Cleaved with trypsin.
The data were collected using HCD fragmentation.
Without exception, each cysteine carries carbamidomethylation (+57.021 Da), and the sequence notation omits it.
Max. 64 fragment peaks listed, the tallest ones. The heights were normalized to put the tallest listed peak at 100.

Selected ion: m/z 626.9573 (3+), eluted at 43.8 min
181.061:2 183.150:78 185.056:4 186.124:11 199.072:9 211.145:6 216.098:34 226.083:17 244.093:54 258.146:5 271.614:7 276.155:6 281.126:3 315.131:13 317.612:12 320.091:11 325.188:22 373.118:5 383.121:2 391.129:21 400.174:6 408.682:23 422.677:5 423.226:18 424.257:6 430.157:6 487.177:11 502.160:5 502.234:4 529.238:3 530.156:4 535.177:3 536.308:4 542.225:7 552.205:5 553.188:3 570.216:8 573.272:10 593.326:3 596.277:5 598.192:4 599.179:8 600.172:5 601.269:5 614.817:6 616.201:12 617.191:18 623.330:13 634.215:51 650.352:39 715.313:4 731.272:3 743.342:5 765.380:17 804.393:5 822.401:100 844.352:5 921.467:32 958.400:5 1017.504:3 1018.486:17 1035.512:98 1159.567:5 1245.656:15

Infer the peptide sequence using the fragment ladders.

The precursor m/z of 626.9573 at charge 3+ translates to a neutral mass of 1877.850 Da.

y ladder (C-terminus first), start = water + proton (19.018):
y2 276.155: +257.137 = perhaps E + K, or R + T (order unknown)
y3 423.226: +147.071 = F
y4 536.308: +113.082 = L/I
y5 593.326: +57.018 = G
y6 650.352: +57.026 = G
y7 765.380: +115.028 = D
y8 822.401: +57.021 = G
y9 921.467: +99.066 = V
y10 1035.512: +114.045 = N
y12 1245.656: +210.144 = perhaps L/I + P (order unknown)
Intact peptide (MH+) less the final y ion: 633.20 = a gap, left open

b series, N-terminal end first, starting from the mass of a proton (1.007):
b2 244.093: +243.086 = perhaps D + Q, or E + N, or G + W (order unknown)
b3 315.131: +71.038 = A
b4 430.157: +115.026 = D
b5 487.177: +57.020 = G
b6 634.215: +147.038 = M(+15.99)
b7 731.272: +97.057 = P
b8 844.352: +113.080 = L/I
b9 958.400: +114.048 = N

That gives {243.086}ADGM(+15.99)PLNVGDGGLF{257.137}; these steps do not settle the rest. L = Leu or Ile.

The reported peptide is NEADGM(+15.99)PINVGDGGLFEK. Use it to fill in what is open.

243.086 Da is NE, whose residues add up to 243.086.
257.137 Da is EK, whose residues add up to 257.138.
Calculated mass 1877.847 Da; observed 1877.850 Da.

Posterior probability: 99%
Ion assignments: 183.150 is int(PI-CO) | 211.145 is int(PI) | 216.098 is a2 | 226.083 is b2-H2O | 244.093 is b2 | 258.146 is y2-H2O | 276.155 is y2 | 315.131 is b3 | 320.091 is int(DGM(+15.99)) | 325.188 is int(PIN) | 391.129 is int(ADGM(+15.99)) | 423.226 is y3 | 424.257 is int(PINV) | 430.157 is b4 | 487.177 is b5 | 536.308 is y4 | 570.216 is b6-CH4SO | 593.326 is y5 | 614.817 is y12-NH3++ | 616.201 is b6-H2O | 617.191 is b6-NH3 | 623.330 is y12++ | 634.215 is b6 | 650.352 is y6 | 731.272 is b7 | 765.380 is y7 | 804.393 is y8-H2O | 822.401 is y8 | 844.352 is b8 | 921.467 is y9 | 958.400 is b9 | 1017.504 is y10-H2O | 1018.486 is y10-NH3 | 1035.512 is y10 | 1245.656 is y12